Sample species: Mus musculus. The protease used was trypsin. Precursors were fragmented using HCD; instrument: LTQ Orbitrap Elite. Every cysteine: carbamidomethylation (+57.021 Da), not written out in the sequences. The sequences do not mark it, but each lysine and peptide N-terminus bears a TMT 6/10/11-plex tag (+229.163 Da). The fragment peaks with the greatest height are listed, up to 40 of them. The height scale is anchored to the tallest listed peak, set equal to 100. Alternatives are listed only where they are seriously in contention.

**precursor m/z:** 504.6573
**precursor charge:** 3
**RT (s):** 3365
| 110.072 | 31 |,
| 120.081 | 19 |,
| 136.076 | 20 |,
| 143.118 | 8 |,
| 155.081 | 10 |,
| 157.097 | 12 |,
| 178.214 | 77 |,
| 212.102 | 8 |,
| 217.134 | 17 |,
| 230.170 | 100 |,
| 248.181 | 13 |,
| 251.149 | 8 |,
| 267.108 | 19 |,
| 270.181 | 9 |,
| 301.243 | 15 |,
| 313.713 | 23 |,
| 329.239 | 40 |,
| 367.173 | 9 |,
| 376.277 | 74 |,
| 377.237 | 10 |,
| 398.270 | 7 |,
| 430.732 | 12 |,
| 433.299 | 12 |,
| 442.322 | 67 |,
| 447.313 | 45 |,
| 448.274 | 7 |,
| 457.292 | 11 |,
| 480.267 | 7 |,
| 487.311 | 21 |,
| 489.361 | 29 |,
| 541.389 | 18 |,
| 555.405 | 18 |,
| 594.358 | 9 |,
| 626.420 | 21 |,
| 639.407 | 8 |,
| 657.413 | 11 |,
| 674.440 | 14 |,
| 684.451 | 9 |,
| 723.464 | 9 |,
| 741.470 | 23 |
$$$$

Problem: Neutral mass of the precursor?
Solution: Applying (m/z − 1.00728) × 3 yields 1510.950 Da.

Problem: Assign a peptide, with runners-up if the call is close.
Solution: VLLEGPGGLAK (prob. 99%)

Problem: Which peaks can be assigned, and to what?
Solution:
- internal GPG, 212.102
- tag ion, 230.170
- a1, 301.243
- b1, 329.239
- y1, 376.277
- b2, 442.322
- y2, 447.313
- b3, 555.405
- y5-NH3, 657.413
- y5, 674.440
- b4, 684.451
- b5-H2O, 723.464
- b5, 741.470

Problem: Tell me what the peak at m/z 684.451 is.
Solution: The identity of the m/z 684.451 peak is b4: the first 4 residues (VLLE), charge 1+.

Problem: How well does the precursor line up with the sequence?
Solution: The theoretical m/z is 504.6569, which gives an error of +0.8 ppm.